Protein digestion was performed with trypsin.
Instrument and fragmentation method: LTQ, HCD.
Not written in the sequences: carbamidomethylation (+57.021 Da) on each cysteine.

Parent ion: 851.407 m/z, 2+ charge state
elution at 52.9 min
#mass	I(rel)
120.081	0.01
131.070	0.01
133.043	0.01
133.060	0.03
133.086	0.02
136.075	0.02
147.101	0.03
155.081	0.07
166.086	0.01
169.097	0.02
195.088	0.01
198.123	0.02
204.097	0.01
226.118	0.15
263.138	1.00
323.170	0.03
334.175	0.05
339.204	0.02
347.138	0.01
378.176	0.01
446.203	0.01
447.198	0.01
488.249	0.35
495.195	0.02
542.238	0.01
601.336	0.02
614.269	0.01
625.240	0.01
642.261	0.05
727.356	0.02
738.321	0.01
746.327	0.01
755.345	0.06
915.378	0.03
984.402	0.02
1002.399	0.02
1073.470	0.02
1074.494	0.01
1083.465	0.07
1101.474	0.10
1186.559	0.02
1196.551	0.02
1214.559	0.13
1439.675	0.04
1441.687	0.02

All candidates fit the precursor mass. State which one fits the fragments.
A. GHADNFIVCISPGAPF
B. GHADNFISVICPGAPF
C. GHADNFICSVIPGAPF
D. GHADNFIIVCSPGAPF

C fits best.

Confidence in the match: confident, 99%
Assignments: y2 263.138, y5 488.249, int PGA 226.118, b11 1214.559, b10 1101.474, b10-H2O 1083.465, int PG 155.081, b7 755.345, b6 642.261, y3 334.175, b14 1439.675, int PGAP 323.170, b8 915.378, y6 601.336, int IPGA 339.204, b9 1002.399, b11-H2O 1196.551, a11 1186.559, int AP 169.097, b9-H2O 984.402, b5 495.195, a6 614.269, b2 195.088, F immonium 120.081, int CSV 347.138, b6-NH3 625.240, b7-NH3 738.321, y1 166.086, C(cam) immonium 133.043, b10-H2O 2+ 542.238